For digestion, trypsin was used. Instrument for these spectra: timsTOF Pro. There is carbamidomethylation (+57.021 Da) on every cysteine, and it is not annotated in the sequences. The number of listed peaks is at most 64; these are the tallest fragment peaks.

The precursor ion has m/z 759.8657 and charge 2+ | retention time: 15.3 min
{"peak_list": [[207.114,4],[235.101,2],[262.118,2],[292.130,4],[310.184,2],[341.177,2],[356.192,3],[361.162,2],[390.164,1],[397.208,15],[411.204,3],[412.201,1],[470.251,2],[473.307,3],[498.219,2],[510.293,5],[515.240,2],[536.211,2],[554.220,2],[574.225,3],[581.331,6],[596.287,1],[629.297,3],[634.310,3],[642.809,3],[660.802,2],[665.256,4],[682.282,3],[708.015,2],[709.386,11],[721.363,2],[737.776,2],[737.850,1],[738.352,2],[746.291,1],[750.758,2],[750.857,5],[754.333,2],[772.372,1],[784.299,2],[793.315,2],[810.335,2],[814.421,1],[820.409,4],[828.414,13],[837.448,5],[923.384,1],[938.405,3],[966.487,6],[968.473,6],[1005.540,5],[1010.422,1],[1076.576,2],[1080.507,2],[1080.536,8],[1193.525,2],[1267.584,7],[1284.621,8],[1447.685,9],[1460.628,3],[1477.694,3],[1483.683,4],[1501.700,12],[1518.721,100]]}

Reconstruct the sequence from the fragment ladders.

For precursor m/z 759.8657 and charge 2+: neutral mass 1517.717 Da.

Start at 19.018 (water plus a proton) and follow the y series from the C-terminus:
y ion 397.208: +378.190 = residues not identified by this step
y ion 510.293: +113.085 = L/I
y ion 581.331: +71.038 = A
y ion 709.386: +128.055 = Q
y ion 837.448: +128.062 = Q
y ion 966.487: +129.039 = E
y ion 1080.536: +114.049 = N
y ion 1284.621: +204.085 = perhaps F + G (order unknown)
y ion 1447.685: +163.064 = Y
Difference between MH+ and the last y ion: 71.04 = A

b series, read from the N-terminus, starting from a proton (1.007):
b ion 292.130: +291.123 = perhaps Q + Y (order unknown)
b ion 682.282: +390.152 = residues not identified by this step
b ion 810.335: +128.053 = Q
b ion 938.405: +128.070 = Q

b 292.130 plus y 1284.621 differs from the neutral mass plus two protons by 57.02 = G
b 292.130 plus y 1080.536 differs from the neutral mass plus two protons by 147.07 = F

Result: AYGFNEQQAL<gap 378.190>, incomplete where a mass is shown. L = Leu or Ile.

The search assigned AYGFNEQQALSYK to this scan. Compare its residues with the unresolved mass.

- SYK: calculated 378.190, observed 378.190
Peptide mass: 1517.715 Da (calculated).

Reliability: confident, 99%
What each peak is: 207.114 a2, 292.130 b3, 397.208 y3, 510.293 y4, 536.211 b5-NH3, 581.331 y5, 634.310 y11-NH3^2+, 642.809 y11^2+, 665.256 b6-NH3, 682.282 b6, 709.386 y6, 750.857 precursor-H2O^2+, 793.315 b7-NH3, 810.335 b7, 820.409 y7-NH3, 837.448 y7, 938.405 b8, 966.487 y8, 1080.536 y9, 1267.584 y11-NH3, 1284.621 y11, 1447.685 y12, 1518.721 precursor